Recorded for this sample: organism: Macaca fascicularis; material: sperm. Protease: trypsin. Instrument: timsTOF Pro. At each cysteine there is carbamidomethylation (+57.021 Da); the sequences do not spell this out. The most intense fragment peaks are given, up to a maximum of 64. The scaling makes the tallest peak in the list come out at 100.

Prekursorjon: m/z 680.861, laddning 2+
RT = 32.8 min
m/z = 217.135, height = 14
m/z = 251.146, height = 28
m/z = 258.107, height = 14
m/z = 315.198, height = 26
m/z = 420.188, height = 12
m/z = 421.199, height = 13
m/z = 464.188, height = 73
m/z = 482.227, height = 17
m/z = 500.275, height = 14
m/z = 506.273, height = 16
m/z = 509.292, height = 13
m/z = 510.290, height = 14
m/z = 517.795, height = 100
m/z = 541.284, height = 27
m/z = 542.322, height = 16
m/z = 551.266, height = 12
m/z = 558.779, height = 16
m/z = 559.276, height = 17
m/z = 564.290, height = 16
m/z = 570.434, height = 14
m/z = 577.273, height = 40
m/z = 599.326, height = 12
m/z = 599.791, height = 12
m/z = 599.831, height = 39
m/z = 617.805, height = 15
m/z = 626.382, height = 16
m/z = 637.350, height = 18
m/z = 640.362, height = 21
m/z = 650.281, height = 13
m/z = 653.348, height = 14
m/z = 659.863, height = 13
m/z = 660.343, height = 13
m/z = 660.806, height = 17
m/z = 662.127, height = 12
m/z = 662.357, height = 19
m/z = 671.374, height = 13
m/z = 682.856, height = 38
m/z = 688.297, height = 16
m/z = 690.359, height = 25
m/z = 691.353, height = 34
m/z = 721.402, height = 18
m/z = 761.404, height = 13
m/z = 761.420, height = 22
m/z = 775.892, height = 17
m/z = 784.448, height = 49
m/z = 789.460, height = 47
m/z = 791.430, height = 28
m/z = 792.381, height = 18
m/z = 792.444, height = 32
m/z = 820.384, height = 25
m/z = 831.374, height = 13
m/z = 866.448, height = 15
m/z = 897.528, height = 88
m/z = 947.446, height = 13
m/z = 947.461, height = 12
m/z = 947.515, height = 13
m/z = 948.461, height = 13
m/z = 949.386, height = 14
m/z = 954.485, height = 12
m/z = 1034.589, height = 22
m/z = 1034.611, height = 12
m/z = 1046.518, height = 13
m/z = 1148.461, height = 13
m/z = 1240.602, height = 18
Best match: YYHLLEQVAPK
Match confidence: very high
Could also be: none found
Modifications: none; Formula: C65H97N15O17; Monoisotopic mass: 1359.7187 Da; Precursor neutral mass: 1359.707 Da
Annotation:
315.198 y3
464.188 b3
509.292 y9-17^2+
517.795 y9^2+
542.322 y5
559.276 b9^2+
577.273 b4
599.326 y10^2+
653.348 y6-18
662.357 a5
671.374 y6
690.359 b5
784.448 y7
897.528 y8
947.461 b7
948.461 b7 M+1
1034.589 y9
1046.518 b8